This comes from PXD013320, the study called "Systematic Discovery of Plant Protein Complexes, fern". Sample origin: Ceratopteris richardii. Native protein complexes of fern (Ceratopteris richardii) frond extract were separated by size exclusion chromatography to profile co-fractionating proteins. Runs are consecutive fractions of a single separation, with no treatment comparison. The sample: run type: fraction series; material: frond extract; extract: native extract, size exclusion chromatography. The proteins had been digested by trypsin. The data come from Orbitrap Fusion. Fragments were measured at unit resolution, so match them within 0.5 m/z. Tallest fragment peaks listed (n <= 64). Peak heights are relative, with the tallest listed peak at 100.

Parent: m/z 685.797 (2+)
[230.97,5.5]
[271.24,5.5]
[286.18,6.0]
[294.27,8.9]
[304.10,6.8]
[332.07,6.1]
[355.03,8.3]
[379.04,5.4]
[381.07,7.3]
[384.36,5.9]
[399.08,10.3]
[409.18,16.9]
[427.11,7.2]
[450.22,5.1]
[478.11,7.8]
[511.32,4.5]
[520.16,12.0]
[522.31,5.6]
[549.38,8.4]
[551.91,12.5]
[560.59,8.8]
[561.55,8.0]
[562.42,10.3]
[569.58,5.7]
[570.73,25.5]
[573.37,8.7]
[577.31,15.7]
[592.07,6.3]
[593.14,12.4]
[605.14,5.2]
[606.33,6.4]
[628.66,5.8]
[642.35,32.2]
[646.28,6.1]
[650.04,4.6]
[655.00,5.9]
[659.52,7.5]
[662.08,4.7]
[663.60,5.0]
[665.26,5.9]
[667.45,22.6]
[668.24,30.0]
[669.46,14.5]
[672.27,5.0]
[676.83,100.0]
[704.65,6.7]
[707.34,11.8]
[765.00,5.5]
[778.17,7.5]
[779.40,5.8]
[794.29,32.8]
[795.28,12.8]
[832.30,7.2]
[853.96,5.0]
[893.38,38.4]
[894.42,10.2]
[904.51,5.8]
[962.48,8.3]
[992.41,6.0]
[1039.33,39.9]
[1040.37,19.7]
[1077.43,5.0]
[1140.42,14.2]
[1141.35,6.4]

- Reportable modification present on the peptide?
  No, none to report.

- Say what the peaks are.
  * 593.14 = y5
* 1039.33 = y8 +PYW
* 520.16 = y8^2
* 1140.42 = y9 +T
* 570.73 = y9^2
* 230.97 = b2 +TE
* 332.07 = b3 +T
* 592.07 = b5 +PY
* 778.17 = b6 +W
* 286.18 = y2-H2O
* 676.83 = precursor-H2O^2
* 1040.37 = y8 13C
* 1141.35 = y9 13C

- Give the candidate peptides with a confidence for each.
  TETPYWSSDER
Estimated confidence: good, 95%
Close rivals: nothing close